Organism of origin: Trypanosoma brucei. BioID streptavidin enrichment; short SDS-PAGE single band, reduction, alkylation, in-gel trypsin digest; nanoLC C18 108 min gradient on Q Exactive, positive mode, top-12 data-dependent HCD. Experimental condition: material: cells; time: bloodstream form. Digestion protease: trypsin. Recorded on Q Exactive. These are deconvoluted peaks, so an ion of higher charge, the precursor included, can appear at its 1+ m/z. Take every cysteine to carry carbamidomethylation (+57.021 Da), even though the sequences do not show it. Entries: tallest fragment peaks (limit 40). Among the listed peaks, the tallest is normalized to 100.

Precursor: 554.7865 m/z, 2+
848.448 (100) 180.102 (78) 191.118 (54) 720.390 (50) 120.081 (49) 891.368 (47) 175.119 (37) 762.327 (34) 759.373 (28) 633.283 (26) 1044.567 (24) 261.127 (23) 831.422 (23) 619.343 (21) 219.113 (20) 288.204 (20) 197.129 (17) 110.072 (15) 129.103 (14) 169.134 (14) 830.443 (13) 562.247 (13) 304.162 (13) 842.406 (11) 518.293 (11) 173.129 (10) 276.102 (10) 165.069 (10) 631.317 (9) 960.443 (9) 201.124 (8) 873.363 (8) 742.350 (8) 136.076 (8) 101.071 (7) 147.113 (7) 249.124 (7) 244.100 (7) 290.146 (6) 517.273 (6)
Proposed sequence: LM(+15.99)QTTTELR (0.99)
Mods: oxidation on M2
Chemical formula: C45H81N13O17S
Share of listed intensity explained: 37%
Cleavages seen: 6 of 8
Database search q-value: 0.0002
Protein match: DUF4201 domain-containing protein (Tb11.02.0210, Q386P9)
Location: 50-58
Species: Trypanosoma brucei
Order not shown by the fragments: L1-M2, T6-E7
Ions assigned: 101.071 -> Q immonium, 175.119 -> y1, 197.129 -> b2-64, 261.127 -> b2, 288.204 -> y2, 518.293 -> y4, 619.343 -> y5, 720.390 -> y6, 830.443 -> y7-18, 831.422 -> y7-17, 848.448 -> y7